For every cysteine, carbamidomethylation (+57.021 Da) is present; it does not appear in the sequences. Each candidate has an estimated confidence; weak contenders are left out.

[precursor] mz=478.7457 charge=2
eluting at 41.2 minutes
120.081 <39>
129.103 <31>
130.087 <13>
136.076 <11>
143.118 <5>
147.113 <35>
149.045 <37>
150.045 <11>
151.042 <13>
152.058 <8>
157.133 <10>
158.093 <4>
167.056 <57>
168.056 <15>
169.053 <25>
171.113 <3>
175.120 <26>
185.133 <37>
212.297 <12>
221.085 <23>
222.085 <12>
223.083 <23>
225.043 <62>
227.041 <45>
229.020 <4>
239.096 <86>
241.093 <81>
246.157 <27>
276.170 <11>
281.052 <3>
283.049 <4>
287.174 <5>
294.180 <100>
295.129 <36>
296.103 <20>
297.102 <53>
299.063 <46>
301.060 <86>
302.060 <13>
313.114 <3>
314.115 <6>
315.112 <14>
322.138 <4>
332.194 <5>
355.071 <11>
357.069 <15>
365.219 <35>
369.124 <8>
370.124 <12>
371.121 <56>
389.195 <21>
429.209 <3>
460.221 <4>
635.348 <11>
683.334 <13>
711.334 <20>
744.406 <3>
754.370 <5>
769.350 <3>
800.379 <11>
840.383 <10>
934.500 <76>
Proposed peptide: VAELFEAR + a sodium ion in place of a proton (+21.982 Da) (site open)
Assignment confidence: tentative
What each peak is: y1 at 175.120, y2 at 246.157, y5 at 635.348, y7²⁺ at 429.209, b2 at 171.113, b3 at 322.138, b6 at 711.334, y1-NH3 at 158.093, y6-NH3 at 769.350, y7-NH3 at 840.383, a2 at 143.118, a6 at 683.334, imm. F at 120.081

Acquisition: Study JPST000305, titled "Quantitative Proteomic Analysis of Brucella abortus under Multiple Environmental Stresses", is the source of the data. The sample was prepared from Brucella abortus. Conditions of this sample: strain: 104-M; material: cells. Proteins were cut into peptides with trypsin. Instrument | Q Exactive.